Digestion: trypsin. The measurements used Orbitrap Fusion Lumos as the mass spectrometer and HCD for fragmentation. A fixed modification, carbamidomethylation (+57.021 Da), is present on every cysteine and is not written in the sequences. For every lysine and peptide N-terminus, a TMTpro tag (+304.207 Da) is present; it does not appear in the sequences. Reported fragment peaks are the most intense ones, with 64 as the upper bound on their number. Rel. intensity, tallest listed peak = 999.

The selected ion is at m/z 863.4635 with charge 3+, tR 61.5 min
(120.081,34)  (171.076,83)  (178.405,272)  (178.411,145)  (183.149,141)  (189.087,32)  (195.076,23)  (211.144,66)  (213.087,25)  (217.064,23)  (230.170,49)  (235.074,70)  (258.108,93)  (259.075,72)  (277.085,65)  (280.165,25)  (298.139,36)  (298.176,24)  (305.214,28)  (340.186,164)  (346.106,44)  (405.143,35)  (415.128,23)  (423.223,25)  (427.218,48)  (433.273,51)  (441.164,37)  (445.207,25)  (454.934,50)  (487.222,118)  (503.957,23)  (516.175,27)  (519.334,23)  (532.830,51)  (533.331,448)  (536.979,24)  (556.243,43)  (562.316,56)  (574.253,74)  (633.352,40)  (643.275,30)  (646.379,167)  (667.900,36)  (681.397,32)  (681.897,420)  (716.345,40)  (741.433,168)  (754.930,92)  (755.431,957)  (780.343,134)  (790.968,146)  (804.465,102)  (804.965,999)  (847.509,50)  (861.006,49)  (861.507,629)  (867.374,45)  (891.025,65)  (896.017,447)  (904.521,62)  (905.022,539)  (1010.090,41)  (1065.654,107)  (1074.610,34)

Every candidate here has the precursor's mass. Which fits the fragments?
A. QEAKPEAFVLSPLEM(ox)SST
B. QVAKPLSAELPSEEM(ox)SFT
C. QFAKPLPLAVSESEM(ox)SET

Option A, QEAKPEAFVLSPLEM(ox)SST.

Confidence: firm, 99%
Assignments: 120.081 -> imm F, 183.149 -> internal-PL-CO, 189.087 -> y2-H2O, 211.144 -> internal-PL, 217.064 -> internal-M(ox)S-H2O, 235.074 -> internal-M(ox)S, 259.075 -> internal-EM(ox)-H2O, 277.085 -> internal-EM(ox), 280.165 -> internal-LSP-H2O, 298.139 -> internal-PEA, 298.176 -> internal-LSP, 305.214 -> cleaved tag, 340.186 -> internal-PLE, 427.218 -> internal-SPLE, 433.273 -> b1, 441.164 -> y4, 445.207 -> internal-PEAF, 487.222 -> internal-PLEM(ox), 533.331 -> b4++, 562.316 -> b2, 574.253 -> internal-PLEM(ox)S, 633.352 -> b3, 646.379 -> b6++, 681.897 -> b7++, 716.345 -> y7-CH4SO, 755.431 -> b8++, 780.343 -> y7, 804.965 -> b9++, 861.507 -> b10++, 867.374 -> y8, 896.017 -> b11-H2O++, 905.022 -> b11++, 1010.090 -> b13++, 1065.654 -> b4, 1074.610 -> b14++